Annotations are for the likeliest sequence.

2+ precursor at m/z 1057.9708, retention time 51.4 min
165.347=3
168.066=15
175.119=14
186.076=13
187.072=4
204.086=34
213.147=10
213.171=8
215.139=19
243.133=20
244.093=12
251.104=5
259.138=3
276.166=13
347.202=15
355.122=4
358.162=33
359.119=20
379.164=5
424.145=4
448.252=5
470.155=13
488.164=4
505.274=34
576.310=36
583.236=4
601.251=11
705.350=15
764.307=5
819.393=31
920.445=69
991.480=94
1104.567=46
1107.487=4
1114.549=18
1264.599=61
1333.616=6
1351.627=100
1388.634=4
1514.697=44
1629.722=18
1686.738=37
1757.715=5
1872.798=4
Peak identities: y13 at 1351.627, y10 at 991.480, y9 at 920.445, y12 at 1264.599, y11 at 1104.567, y14 at 1514.697, y16 at 1686.738, y6 at 576.310, y5 at 505.274, b3 at 358.162, y8 at 819.393, internal-DAGD at 359.119, b2 at 243.133, a2 at 215.139, y15 at 1629.722, y7 at 705.350, y3 at 347.202, y1 at 175.119, y2 at 276.166, internal-NE at 244.093, b6 at 601.251, y13-H2O at 1333.616, y4 at 448.252, b7 at 764.307, internal-YS at 251.104, b6-H2O at 583.236, y18 at 1872.798, internal-DA at 187.072, y2-NH3 at 259.138
Best match: LEDAGDYSC(+57.02)LATNEAGTATR
Certainty: 99%
Next best: nothing close
Modifications: carbamidomethylation on C9
Explained intensity: 84%
Protein's organism: Dreissena polymorpha
Measured neutral mass: 2113.927 Da

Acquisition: The specimen is from Dreissena polymorpha. Proteolysis: trypsin. MS used: Q Exactive HF.